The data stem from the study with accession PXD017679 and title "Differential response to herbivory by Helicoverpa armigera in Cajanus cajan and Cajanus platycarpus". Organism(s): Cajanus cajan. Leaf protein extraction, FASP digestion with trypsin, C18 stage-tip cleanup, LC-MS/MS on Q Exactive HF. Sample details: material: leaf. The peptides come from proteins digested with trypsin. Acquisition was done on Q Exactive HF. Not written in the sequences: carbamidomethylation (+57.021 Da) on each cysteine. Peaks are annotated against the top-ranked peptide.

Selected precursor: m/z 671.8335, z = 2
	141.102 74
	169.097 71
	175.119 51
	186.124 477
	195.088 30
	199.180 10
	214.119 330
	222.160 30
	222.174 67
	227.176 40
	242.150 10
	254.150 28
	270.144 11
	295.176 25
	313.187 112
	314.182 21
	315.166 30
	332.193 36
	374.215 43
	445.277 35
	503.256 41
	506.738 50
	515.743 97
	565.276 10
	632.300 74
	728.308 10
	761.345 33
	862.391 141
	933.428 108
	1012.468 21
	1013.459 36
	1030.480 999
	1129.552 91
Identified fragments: 175.119 -> y1 +R | 374.215 -> y3 +AQ | 503.256 -> y4 +E | 632.300 -> y5 +E | 761.345 -> y6 +E | 862.391 -> y7 +T | 933.428 -> y8 +A | 1030.480 -> y9 +P | 515.743 -> y9 2+ | 1129.552 -> y10 +V | 565.276 -> y10 2+ | 214.119 -> b2 +NV | 313.187 -> b3 +V | 1012.468 -> y9-H2O | 1013.459 -> y9-NH3 | 506.738 -> y9-H2O 2+ | 295.176 -> b3-H2O | 186.124 -> a2 | 141.102 -> int. PA-CO | 169.097 -> int. PA | 270.144 -> int. PAT
Ranked matches:
#1 NVVPATEEEAQR, secure, 99%
Modifications: none
Theoretical neutral mass: 1341.6525 Da
Precursor mass error: -0.0 ppm
Share of listed intensity explained: 89%
Bond coverage: 9 of 11
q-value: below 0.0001
Protein: HotDog ACOT-type domain-containing protein (KK1_018722, A0A151TAR8)
Position in protein: 415-426
Taxon: Cajanus cajan